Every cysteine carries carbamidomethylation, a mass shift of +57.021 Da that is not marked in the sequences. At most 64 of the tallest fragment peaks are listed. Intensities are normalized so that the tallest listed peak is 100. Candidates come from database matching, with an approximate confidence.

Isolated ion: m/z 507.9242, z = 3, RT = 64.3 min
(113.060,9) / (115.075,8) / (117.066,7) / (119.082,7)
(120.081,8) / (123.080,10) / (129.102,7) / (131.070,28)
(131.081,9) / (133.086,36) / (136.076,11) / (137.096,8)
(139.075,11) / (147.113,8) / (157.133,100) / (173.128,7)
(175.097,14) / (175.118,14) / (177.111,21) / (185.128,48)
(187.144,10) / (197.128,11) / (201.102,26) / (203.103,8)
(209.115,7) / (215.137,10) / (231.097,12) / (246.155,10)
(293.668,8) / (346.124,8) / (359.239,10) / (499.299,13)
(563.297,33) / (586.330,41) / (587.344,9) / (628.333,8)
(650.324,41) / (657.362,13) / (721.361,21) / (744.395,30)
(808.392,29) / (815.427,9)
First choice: AILTEDASASGM(+15.99)IAR (almost certain, 99%)
Precursor error: +0.2 ppm
Intensity explained: 64%
Protein: NAD(P)-binding domain-containing protein (CHLRE_06g300700v5, A0A2K3DR14)
Residues: 217-231
Taxon: Chlamydomonas reinhardtii
Neutral mass: 1520.751 Da
Order taken from the database: A1-I2, L3-A7, G11-M12
Peak assignments:
157.13 a2
175.12 y1
185.13 b2
187.14 int(LT-28)
197.13 int(LT-18)
203.10 int(TE-28)
215.14 int(LT)
231.10 int(TE)
246.16 y2
346.12 int(TED)
359.24 y3
499.30 y5-64
563.30 y5
586.33 y6-64
650.32 y6
657.36 y7-64
721.36 y7
744.40 y8-64
808.39 y8
815.43 y9-64

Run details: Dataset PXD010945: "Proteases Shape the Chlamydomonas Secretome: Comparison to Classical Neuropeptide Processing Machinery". Sample organism: Chlamydomonas reinhardtii. Experimental condition: material: soluble secretome of mating gametes; extract: SDS-PAGE gel slice, tryptic digest. The proteins had been digested by trypsin. Note that the instrument was Orbitrap Fusion.